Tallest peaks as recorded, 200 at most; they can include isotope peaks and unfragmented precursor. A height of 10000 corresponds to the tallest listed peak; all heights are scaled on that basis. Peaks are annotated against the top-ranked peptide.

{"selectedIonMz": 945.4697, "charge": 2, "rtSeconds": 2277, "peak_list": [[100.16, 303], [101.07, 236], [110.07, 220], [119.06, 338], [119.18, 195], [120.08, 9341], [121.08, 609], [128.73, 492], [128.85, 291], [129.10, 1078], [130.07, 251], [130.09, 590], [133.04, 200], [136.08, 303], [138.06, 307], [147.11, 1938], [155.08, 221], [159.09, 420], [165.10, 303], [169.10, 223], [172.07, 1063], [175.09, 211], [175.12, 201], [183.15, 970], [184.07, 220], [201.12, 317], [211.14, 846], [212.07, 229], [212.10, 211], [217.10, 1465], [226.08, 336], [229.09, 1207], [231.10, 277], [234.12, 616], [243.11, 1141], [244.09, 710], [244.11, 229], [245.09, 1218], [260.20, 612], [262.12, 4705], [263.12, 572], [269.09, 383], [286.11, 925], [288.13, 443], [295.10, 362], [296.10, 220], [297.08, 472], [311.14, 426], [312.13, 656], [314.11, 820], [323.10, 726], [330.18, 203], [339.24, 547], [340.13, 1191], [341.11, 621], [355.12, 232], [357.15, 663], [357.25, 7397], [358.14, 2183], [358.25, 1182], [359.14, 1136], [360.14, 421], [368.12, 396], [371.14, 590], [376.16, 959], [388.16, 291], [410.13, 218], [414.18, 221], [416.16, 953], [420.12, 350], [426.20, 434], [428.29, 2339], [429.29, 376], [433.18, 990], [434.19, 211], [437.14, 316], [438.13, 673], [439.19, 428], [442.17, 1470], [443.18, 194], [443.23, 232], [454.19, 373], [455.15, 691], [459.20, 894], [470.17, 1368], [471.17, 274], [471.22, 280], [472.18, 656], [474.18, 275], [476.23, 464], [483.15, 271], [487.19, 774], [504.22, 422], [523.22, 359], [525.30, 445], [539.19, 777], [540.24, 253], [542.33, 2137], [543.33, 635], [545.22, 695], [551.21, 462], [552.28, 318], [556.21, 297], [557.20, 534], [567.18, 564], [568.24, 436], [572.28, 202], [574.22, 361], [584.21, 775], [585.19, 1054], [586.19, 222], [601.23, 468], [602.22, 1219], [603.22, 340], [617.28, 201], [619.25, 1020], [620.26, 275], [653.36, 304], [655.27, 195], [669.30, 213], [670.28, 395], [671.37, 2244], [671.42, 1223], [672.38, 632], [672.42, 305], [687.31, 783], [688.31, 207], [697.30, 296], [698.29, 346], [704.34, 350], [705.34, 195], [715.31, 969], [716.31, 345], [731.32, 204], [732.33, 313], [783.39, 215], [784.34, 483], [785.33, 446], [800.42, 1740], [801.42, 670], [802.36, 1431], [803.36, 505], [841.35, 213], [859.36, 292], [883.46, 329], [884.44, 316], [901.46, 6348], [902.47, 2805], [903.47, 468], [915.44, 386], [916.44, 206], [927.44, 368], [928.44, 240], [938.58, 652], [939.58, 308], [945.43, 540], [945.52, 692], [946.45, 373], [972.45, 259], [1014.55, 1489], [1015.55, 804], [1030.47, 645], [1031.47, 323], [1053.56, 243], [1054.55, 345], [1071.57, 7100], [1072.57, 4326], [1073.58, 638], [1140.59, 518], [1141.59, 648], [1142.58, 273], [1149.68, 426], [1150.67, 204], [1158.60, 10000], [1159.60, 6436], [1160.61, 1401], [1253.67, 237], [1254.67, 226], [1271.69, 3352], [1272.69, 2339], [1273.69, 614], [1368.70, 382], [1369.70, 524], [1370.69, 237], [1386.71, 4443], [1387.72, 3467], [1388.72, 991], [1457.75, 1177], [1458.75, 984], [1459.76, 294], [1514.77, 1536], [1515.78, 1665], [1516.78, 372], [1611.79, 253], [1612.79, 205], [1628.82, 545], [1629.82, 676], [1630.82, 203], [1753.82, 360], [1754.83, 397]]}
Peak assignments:
y1	147.11
y2	260.20
y3	357.25
y4	428.29
y5	542.33
y6	671.37
y7	800.42
y8	901.46
y9	1014.55
y10	1071.57
y11	1158.60
y12	1271.69
y13	1386.71
y14	1457.75
y15	1514.77
y16	1628.82
b2	262.12
b3	376.16
b4	433.18
b5	504.22
b6	619.25
b7	732.33
y1-H2O	129.10
y1-NH3	130.09
y3-H2O	339.24
y5-NH3	525.30
y6-H2O	653.36
y7-NH3	783.39
y8-H2O	883.46
y8-NH3	884.44
y10-H2O	1053.56
y10-NH3	1054.55
y11-H2O	1140.59
y12-H2O	1253.67
y13-H2O	1368.70
y13-NH3	1369.70
y16-NH3	1611.79
b2-H2O	244.11
b2-NH3	245.09
b4-NH3	416.16
b5-NH3	487.19
b6-H2O	601.23
b6-NH3	602.22
b7-NH3	715.31
b9-NH3	859.36
b10-NH3	972.45
a2	234.12
a5	476.23
a7	704.34
int. AP	169.10
int. NG	172.07
int. PL-CO	183.15
int. LS	201.12
int. PL	211.14
int. EN-H2O	226.08
int. NN	229.09
int. TE	231.10
int. NGA	243.11
int. EN	244.09
int. NNG	286.11
int. NNGA	357.15
int. NGAD	358.14
int. TEE	360.14
int. TEEN	474.18
immonium F	120.08
immonium F isotope	121.08
b2 isotope	263.12
y3 isotope	358.25
int. NGAD isotope	359.14
y4 isotope	429.29
b4 isotope	434.19
y5 isotope	543.33
b6-NH3 isotope	603.22
b6 isotope	620.26
y6 isotope	672.38
a7 isotope	705.34
b7-NH3 isotope	716.31
y7 isotope	801.42
y8 isotope	902.47
y8 2nd isotope	903.47
y9 isotope	1015.55
y10 isotope	1072.57
y10 2nd isotope	1073.58
y11 isotope	1159.60
y11 2nd isotope	1160.61
y12-H2O isotope	1254.67
y12 isotope	1272.69
y12 2nd isotope	1273.69
y13-NH3 isotope	1370.69
y13 isotope	1387.72
y13 2nd isotope	1388.72
y14 isotope	1458.75
y14 2nd isotope	1459.76
y15 isotope	1515.78
y15 2nd isotope	1516.78
y16-NH3 isotope	1612.79
y16 isotope	1629.82
y16 2nd isotope	1630.82
Candidate sequences:
- FNNGADLSGITEENAPLK, probability 0.99
Formula: C81H128N22O30 | Precursor mass error: +4.3 ppm | Backbone bonds with an ion: 16 of 17 | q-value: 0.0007 | Observed mass: 1888.925 Da | Peptide ends: one end was not made by the enzyme | Order not fixed by the main ion series: F1-N2

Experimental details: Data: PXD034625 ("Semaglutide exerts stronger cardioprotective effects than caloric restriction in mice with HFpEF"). The sample material stems from Mus musculus. Conditions of this sample: material: blood plasma. Proteolysis: trypsin. Fragmentation was done with HCD.